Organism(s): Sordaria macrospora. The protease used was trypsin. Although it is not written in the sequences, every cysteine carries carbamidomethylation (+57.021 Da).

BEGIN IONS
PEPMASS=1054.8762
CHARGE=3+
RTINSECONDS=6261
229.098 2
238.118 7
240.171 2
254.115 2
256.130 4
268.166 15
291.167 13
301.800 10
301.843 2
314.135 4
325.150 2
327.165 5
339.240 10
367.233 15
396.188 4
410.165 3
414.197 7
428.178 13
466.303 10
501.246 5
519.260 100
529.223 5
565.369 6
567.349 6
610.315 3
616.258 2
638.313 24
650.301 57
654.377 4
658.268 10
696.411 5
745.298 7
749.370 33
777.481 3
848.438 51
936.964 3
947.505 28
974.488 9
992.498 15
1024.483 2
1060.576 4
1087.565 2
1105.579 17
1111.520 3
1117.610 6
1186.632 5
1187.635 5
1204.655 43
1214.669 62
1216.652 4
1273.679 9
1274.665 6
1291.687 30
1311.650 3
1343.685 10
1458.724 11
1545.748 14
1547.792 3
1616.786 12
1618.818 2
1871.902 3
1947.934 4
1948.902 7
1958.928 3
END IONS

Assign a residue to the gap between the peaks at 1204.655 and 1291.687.
The gap comes to 87.032. The residue that fits is serine (S), residue mass 87.032.

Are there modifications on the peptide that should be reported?
None to report.

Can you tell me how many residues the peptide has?
Number of residues: 32.

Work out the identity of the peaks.
291.167 is y3, 519.260 is y5, 650.301 is y6, 749.370 is y7, 947.505 is y9, 1060.576 is y10, 1117.610 is y11, 1214.669 is y12, 1343.685 is y13, 1458.724 is y14, 1545.748 is y15, 1616.786 is y16, 1871.902 is y19, 1958.928 is y20, 428.178 is b4, 638.313 is b6, 848.438 is b8, 992.498 is b10, 1105.579 is b11, 1204.655 is b12, 1291.687 is b13, 501.246 is y5-18, 410.165 is b4-18, 974.488 is b10-18, 1087.565 is b11-18, 1186.632 is b12-18, 1187.635 is b12-17, 1273.679 is b13-18, 1274.665 is b13-17, 610.315 is a6, 229.098 is internal-MP, 238.118 is internal-PSA-18, 256.130 is internal-PSA, 268.166 is internal-PLG, 314.135 is internal-PTD, 327.165 is internal-PSAA, 367.233 is internal-PGLV, 414.197 is internal-PSAAS, 466.303 is internal-PGLVV, 529.223 is internal-PSAASD, 565.369 is internal-PGLVVV, 567.349 is internal-PLGSLV

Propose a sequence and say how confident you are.
NPTDPLPLGSLVSPSAASDEPGLVVVMPMSGK (very high, 99%)

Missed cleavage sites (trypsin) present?
The peptide contains none.

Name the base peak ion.
The ion at m/z 519.260 is y5, corresponding to the last 5 residues (PMSGK), charge 1+.

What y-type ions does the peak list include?
y3, y5, y6, y7, y9, y10, y11, y12, y13, y14, y15, y16, y19 and y20.

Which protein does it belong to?
NUP133 protein (SMACR_06181, A0A8S8ZYP3), residues 211 to 242.